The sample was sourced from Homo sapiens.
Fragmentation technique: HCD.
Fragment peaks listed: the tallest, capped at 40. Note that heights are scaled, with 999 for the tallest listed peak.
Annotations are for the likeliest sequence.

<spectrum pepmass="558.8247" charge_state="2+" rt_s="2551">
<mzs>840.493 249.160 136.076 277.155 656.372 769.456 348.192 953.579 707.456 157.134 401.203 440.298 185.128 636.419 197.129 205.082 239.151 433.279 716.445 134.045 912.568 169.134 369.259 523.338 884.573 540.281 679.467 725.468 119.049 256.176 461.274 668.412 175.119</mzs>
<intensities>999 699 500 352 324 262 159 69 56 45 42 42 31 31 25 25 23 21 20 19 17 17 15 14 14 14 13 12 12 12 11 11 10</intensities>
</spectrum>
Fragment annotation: 134.045: y1, 136.076: imm(Y), 157.134: LA-CO internal, 169.134: PV-CO internal, 185.128: LA internal, 197.129: PV internal, 205.082: y2, 249.160: a2, 256.176: VR internal, 277.155: b2, 348.192: b3, 369.259: IVR internal, 401.203: y4, 433.279: a4, 440.298: AIVR internal, 461.274: b4, 540.281: y5-NH3, 656.372: y6, 716.445: b6, 769.456: y7, 840.493: y8, 884.573: a8, 912.568: b8, 953.579: y9
Best hit: YLAIVRPVAN[Deamidated]
Match probability: 0.99
Could also be: n/a
PTMs: deamidation on N10; Formula: C52H85N13O14; Mass error: +0.9 ppm; Share of listed intensity explained: 95%; Cleavages seen: 7 of 9; Protein match: Apelin receptor (APLNR, P35414); Location: 128-137; Stretches of unproven order: V5-R6, P7-V8